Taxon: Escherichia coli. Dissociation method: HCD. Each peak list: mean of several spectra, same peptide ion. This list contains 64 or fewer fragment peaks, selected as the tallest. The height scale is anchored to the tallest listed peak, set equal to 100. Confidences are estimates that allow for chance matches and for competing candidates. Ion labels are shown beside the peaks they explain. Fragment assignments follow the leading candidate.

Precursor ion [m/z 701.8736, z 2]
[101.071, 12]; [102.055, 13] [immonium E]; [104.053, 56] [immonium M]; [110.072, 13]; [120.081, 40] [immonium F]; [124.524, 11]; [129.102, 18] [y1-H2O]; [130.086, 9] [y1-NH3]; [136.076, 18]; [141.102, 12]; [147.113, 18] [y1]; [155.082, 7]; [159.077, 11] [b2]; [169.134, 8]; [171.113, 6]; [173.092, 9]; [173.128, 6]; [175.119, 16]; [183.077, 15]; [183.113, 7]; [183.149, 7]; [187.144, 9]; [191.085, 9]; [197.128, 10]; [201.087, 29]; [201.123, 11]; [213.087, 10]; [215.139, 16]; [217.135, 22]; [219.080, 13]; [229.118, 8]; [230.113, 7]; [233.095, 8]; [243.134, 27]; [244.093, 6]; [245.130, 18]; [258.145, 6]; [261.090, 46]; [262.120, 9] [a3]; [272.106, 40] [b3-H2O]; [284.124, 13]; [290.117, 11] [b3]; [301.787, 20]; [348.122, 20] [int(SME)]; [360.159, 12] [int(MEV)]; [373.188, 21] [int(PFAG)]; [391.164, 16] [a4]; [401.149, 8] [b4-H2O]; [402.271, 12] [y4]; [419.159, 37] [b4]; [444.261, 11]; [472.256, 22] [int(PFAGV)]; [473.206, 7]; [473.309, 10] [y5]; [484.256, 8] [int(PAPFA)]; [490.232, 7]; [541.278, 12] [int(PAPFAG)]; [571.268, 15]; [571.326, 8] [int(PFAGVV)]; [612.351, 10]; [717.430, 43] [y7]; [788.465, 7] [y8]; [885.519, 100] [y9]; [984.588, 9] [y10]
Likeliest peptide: ASMEVPAPFAGVVK (0.99)
Elemental formula: C64H103N15O18S
Share of listed intensity explained: 54%
Source protein: Dihydrolipoyllysine-residue acetyltransferase component of pyruvate dehydrogenase complex (aceF, P06959)
Species: Escherichia coli
Residues whose order the peaks leave open: A1-S2, P8-F9, G11-V13